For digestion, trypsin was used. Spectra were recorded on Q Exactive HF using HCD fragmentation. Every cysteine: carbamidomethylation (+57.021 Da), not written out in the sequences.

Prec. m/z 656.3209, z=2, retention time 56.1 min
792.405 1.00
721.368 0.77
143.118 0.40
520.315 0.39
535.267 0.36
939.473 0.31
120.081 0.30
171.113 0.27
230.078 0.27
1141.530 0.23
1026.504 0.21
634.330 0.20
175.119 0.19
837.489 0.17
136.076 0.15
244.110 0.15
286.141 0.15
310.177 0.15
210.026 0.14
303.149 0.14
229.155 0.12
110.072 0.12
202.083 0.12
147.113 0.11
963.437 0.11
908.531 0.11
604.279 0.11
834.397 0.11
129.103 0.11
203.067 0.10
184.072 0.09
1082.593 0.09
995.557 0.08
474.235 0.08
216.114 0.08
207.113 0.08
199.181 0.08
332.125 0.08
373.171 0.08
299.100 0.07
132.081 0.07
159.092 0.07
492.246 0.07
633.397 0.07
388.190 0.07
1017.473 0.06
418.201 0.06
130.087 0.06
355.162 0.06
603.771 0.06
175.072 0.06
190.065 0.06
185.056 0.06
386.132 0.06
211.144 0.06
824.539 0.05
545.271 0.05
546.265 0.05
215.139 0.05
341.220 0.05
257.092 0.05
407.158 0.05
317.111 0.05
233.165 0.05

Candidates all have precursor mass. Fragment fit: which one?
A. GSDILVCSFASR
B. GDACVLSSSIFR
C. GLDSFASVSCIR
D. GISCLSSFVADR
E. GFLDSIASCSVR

Answer: C (GLDSFASVSCIR). How many b and y ions match? 3 for A, 2 for B, 11 for C, 3 for D and 2 for E.

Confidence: 99%
Annotation: y7 at 792.405, y6 at 721.368, a2 at 143.118, y4 at 535.267, y8 at 939.473, Imm-F at 120.081, b2 at 171.113, y10 at 1141.530, y9 at 1026.504, y5 at 634.330, y1 at 175.119, b3 at 286.141, internal DS at 203.067, b4 at 373.171, y7-NH3++ at 388.190, b4-H2O at 355.162, internal DS-CO at 175.072, internal DS-H2O at 185.056